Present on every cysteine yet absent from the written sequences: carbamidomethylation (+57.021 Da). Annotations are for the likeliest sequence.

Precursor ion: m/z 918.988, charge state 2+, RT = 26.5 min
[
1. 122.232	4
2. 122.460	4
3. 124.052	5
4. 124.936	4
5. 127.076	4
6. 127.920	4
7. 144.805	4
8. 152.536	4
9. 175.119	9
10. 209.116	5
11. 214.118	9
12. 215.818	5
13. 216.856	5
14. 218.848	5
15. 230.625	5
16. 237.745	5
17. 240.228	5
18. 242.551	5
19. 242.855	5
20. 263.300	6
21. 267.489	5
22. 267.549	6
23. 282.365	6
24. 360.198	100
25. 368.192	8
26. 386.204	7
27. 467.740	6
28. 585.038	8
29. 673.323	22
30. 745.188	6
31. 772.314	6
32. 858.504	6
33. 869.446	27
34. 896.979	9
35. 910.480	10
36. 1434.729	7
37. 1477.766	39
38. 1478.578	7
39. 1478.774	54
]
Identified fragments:
| m/z | ion |
|---|---|
| 175.119 | y1 +R |
| 360.198 | y3 +QG |
| 673.323 | y6 +PTD |
| 869.446 | y8 +PV |
| 214.118 | b2 +VN |
| 386.204 | b4 +AT |
| 1477.766 | b14 |
| 1434.729 | y13-NH3 |
| 368.192 | b4-H2O |
| 910.480 | precursor-NH3^2 |
| 1478.774 | b14 isotope |
Ranked matches:
* VNATVAQQRPVPTDQGR [0.90]
Modified residues: none | Monoisotopic mass: 1835.9602 Da | Matched intensity: 67% | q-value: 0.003

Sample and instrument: Proteolysis: trypsin. The spectra were recorded on Orbitrap Fusion.